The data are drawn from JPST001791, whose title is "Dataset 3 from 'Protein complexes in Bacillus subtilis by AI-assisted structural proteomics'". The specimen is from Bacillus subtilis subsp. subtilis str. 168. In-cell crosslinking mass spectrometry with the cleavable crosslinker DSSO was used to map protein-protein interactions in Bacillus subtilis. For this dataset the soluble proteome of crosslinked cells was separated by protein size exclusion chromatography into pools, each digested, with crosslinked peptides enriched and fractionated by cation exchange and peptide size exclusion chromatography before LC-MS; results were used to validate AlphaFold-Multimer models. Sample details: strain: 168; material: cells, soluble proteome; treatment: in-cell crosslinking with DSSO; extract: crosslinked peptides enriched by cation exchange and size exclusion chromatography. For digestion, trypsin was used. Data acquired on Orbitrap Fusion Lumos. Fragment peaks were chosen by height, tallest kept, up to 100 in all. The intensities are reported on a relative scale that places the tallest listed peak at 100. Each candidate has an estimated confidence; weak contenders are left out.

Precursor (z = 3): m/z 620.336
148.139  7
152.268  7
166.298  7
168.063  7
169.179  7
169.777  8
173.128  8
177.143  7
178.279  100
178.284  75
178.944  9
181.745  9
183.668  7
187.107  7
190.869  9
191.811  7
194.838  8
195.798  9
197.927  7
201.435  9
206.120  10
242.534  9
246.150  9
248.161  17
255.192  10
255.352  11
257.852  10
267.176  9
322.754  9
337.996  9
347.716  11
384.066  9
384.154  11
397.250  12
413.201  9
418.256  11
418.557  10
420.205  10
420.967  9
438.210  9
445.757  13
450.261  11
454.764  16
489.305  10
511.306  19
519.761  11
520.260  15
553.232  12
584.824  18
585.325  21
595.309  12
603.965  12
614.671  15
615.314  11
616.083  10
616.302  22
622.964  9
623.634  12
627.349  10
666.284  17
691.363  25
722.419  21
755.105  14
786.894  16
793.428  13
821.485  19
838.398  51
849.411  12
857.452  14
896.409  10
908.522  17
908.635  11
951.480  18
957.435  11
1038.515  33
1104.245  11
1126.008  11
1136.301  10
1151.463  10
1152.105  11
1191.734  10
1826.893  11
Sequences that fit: {"KHLTEIVSLM(ox)SDQLTK": 0.90}
PTMs: oxidation on M10
Share of listed intensity explained: 27%
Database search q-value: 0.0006
Neutral mass: 1857.986 Da
Peak labels: 248.16 y2; 445.76 b8-H2O^2; 454.76 b8^2; 489.31 y4; 511.31 b9^2; 519.76 y9^2; 584.82 b10^2; 585.33 b10^2 M+1; 691.36 y6; 722.42 b6; 821.49 b7; 838.40 y7; 908.52 b8; 951.48 y8; 1038.52 y9